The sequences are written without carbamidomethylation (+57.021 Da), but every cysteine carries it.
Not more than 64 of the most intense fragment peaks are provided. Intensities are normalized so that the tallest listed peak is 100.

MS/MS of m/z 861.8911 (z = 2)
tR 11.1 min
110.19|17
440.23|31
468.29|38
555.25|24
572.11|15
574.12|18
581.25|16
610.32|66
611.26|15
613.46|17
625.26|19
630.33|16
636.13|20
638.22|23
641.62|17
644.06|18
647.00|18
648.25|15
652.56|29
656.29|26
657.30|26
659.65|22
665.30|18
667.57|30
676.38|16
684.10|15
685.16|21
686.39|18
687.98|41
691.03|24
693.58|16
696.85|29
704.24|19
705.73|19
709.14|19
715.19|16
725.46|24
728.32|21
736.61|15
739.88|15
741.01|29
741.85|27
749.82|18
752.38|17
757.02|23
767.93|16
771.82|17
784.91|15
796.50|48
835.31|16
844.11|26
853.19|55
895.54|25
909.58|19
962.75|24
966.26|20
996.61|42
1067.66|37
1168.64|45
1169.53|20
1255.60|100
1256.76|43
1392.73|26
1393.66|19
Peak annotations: [(610.32, "y5"), (725.46, "y6 +D"), (796.50, "y7 +A"), (895.54, "y8 +V"), (996.61, "y9 +T"), (1067.66, "y10 +A"), (1168.64, "y11 +T"), (1255.60, "y12 +S"), (1392.73, "y13 +H"), (696.85, "y13(2+)"), (767.93, "y15(2+) +AA"), (468.29, "b5"), (555.25, "b6 +S"), (656.29, "b7 +T"), (687.98, "y13-18(2+)"), (909.58, "b10-18"), (440.23, "a5"), (853.19, "parent-18(2+)"), (110.19, "immonium H"), (611.26, "y5 isotope"), (1169.53, "y11 isotope"), (1256.76, "y12 isotope"), (1393.66, "y13 isotope")]
Call: STAAHSTATVADTSSCR
Estimated probability: 99%
Modified residues: only the fixed ones; Monoisotopic mass: 1721.7639 Da; Error: +2.2 ppm; Backbone bonds with an ion: 10 of 16; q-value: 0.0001; Neutral mass: 1721.768 Da

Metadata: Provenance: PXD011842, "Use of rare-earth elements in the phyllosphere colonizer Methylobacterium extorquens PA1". The origin of the sample is Methylorubrum extorquens PA1. The sample: strain: PA1; material: bacterial cells. The digest was prepared with trypsin. Fragment spectra were generated by HCD and measured on Orbitrap Fusion. Fragment m/z values are accurate only to about 0.5.